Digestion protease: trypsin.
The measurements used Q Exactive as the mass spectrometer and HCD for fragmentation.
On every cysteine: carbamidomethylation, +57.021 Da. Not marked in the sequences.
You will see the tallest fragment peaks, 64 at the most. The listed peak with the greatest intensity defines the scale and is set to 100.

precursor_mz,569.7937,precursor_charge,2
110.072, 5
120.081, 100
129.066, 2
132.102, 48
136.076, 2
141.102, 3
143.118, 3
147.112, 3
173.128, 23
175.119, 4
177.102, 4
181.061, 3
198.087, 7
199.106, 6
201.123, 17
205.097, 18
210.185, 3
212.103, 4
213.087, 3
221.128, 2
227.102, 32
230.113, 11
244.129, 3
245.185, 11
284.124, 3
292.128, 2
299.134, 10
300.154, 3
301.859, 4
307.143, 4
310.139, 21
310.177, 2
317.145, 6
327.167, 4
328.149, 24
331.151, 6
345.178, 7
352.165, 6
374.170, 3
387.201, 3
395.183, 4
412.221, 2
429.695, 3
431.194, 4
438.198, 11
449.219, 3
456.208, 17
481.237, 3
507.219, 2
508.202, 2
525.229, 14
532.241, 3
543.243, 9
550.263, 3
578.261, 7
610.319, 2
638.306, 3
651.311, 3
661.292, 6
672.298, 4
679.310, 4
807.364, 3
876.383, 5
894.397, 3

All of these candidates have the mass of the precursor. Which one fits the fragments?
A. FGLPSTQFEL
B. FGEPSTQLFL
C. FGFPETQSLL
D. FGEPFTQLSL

Option C. b and y ions that find a matching peak: 2 for A, 3 for B, 9 for C and 6 for D.

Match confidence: secure, 99%
Annotated peaks: 120.081 imm. F; 132.102 y1; 177.102 a2; 205.097 b2; 245.185 y2; 299.134 TQS-H2O internal; 310.139 PET-H2O internal; 317.145 TQS internal; 328.149 PET internal; 352.165 b3; 374.170 FPE internal; 431.194 GFPE internal; 449.219 b4; 456.208 PETQ internal; 543.243 PETQS internal; 550.263 a5; 578.261 b5; 651.311 a6; 661.292 b6-H2O; 679.310 b6; 807.364 b7; 876.383 b8-H2O; 894.397 b8